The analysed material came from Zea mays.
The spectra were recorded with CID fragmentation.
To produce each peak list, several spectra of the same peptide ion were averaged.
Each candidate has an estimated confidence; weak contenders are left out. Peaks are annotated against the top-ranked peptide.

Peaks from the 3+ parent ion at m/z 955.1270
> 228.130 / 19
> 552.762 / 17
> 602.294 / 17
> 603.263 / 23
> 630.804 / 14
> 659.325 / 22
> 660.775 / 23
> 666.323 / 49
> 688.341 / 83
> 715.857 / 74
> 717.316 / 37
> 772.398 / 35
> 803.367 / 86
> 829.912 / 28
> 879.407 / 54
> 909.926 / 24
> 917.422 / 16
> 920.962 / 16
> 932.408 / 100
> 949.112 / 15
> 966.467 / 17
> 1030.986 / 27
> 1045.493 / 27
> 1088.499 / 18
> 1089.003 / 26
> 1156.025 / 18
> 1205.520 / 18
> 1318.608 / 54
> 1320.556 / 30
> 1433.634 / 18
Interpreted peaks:
y6: 688.341
y7: 803.367
y8: 932.408
y9: 1045.493
y10: 1205.520
y10++: 603.263
y11++: 660.775
y12: 1433.634
y12++: 717.316
y20++: 1156.025
y23++: 1318.608
y23+++: 879.407
y24+++: 917.422
b2: 228.130
b11++: 630.804
b12++: 666.323
b13++: 715.857
b14++: 772.398
b15++: 829.912
b16++: 909.926
b17++: 966.467
b18++: 1030.986
b19++: 1088.499
precursor-H2O+++: 949.112
b19++ isotope: 1089.003
Peptide candidates:
- INPDIAEEHQLAVIDC(cam)LEDPDDTLK (90%)
Mods: carbamidomethylation on C16; Formula: C122H195N31O46S; Explained intensity: 90%; Order not fixed by the main ion series: P3-I5, A6-L11, P20-K25